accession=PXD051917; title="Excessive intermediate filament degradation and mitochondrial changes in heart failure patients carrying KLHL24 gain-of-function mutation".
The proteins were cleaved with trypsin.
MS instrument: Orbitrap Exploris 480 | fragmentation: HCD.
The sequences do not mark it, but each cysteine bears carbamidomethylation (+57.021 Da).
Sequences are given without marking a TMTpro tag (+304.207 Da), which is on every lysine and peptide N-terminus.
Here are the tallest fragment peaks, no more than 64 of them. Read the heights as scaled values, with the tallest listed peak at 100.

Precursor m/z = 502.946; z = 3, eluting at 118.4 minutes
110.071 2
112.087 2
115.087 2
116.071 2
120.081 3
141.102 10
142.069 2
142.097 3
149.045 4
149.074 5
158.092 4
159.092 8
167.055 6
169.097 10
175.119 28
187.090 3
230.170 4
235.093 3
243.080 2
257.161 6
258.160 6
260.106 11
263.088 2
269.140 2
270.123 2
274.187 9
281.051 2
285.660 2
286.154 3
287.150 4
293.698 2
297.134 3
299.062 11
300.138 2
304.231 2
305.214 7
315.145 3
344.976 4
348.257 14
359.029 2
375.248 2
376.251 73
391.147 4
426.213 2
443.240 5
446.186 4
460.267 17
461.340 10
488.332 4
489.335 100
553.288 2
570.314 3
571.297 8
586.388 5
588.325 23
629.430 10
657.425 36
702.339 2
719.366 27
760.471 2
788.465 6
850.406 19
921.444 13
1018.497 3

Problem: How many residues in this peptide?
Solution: 10 residues in total.

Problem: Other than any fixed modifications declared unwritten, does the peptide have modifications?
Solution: None.

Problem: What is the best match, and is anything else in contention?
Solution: ALPAMMQWVR (almost certain)

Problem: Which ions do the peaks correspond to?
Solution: y1 175.119 | y2 274.187 | y3 460.267 | y4 588.325 | y5 719.366 | y6 850.406 | y7 921.444 | y8 1018.497 | b1 376.251 | b2 489.335 | b3 586.388 | b4 657.425 | b5 788.465 | y1-NH3 158.092 | y2-NH3 257.161 | y3-NH3 443.240 | y4-H2O 570.314 | y4-NH3 571.297 | y4-NH3 2+ 286.154 | y5-NH3 702.339 | a1 348.257 | a2 461.340 | a4 629.430 | a5 760.471 | internal PA-CO 141.102 | internal PA 169.097 | internal MM-CO 235.093 | internal MQ 260.106 | internal MM 263.088 | internal QW-CO 287.150 | internal PAM 300.138 | internal QW 315.145 | internal MMQ 391.147 | internal MQW 446.186 | immonium R-NH3 112.087 | immonium W 159.092 | tag ion 305.214

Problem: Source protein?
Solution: PI-PLC X domain-containing protein 3 (PLCXD3, Q63HM9), residues 272 to 281.

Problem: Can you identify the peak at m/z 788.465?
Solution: m/z 788.465, ion b5, the first 5 residues (ALPAM), charge 1+.

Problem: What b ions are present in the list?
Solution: b1, b2, b3, b4 and b5.